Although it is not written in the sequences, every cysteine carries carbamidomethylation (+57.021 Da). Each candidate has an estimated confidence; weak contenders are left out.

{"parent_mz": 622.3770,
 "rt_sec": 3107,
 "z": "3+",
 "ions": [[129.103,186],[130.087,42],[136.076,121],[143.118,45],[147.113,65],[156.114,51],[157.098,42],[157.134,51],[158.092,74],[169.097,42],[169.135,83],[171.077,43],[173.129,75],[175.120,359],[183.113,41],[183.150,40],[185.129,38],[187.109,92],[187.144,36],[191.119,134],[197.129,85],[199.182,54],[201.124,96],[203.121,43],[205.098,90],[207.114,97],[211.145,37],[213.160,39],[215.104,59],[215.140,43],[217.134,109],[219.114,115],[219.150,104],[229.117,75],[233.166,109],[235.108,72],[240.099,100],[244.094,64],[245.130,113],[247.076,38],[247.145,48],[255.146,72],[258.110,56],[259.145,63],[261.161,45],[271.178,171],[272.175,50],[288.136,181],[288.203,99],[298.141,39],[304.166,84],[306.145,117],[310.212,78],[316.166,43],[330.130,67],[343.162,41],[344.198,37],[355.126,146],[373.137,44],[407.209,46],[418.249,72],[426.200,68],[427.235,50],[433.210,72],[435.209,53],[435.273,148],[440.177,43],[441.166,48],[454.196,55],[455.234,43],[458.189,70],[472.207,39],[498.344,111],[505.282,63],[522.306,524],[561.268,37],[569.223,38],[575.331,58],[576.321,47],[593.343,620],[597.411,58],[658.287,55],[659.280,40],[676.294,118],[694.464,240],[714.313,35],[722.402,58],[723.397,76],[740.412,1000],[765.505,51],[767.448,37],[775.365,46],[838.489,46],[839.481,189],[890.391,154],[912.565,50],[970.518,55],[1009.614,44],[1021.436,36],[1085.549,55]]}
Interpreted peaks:
* 158.09 = y1-NH3
* 175.12 = y1
* 255.15 = y2-NH3
* 272.18 = y2
* 455.23 = b4-NH3
* 498.34 = y4
* 597.41 = y5
* 694.46 = y6
* 765.51 = y7
* 767.45 = b7-H2O
* 838.49 = b8-H2O
* 839.48 = b8-NH3
* 912.57 = y8
* 1009.61 = y9
Candidate: QPFVLSLAPFAPVILPR (0.99)
Mods: none | Calculated monoisotopic mass: 1864.0975 Da | Mass error: +6.3 ppm | Cleavages seen: 8 of 16 | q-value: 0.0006 | Source protein: Angiotensinogen (AGT, A0A286X772) | Position in protein: 211-227 | Neutral mass: 1864.109 Da

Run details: Species in the dataset: Rattus norvegicus and Cavia porcellus. Conditions of this sample: run type: fraction series; material: cochlea (whole tissue); health: healthy; extract: SDS-PAGE in-gel trypsin digest; fraction: gel slice 4. Enzyme: trypsin. The instrument in this experiment was Q Exactive; ions were fragmented by HCD.